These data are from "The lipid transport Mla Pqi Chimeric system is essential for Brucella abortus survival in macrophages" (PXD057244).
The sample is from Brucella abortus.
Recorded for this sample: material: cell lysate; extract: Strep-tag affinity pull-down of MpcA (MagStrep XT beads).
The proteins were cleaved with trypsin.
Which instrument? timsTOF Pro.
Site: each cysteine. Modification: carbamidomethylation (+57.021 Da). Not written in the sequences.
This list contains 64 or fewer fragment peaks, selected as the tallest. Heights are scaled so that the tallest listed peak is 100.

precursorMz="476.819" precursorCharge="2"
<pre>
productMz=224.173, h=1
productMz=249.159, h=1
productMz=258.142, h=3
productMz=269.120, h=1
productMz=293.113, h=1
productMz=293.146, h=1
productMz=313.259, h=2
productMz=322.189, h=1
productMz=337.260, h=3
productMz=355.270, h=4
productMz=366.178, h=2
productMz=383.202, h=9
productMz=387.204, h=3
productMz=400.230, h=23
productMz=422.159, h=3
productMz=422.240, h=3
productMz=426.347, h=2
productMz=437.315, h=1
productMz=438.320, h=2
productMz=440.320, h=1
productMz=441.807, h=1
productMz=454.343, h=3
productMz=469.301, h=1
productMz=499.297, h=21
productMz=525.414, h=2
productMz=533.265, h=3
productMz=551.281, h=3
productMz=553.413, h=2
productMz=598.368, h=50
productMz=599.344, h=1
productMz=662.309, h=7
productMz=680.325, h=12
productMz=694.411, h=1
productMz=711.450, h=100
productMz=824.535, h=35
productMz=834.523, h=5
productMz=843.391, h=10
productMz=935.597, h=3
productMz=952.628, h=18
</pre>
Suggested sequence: KIIVVPQR
Confidence in the match: near certain, 99%
Also possible: none found
Mods: none; Bond coverage: 5 of 7; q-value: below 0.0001; From protein: Leucine--tRNA ligase (leuS, Q57B80); Protein's organism: Brucella abortus
Peak assignments: b2-H2O+ at 224.173, b3-H2O+ at 337.260, b3+ at 355.270, y3-NH3+ at 383.202, y3+ at 400.230, a4+ at 426.347, b4-NH3+ at 437.315, b4+ at 454.343, y4+ at 499.297, y5+ at 598.368, y6+ at 711.450, y7+ at 824.535, precursor+ at 952.628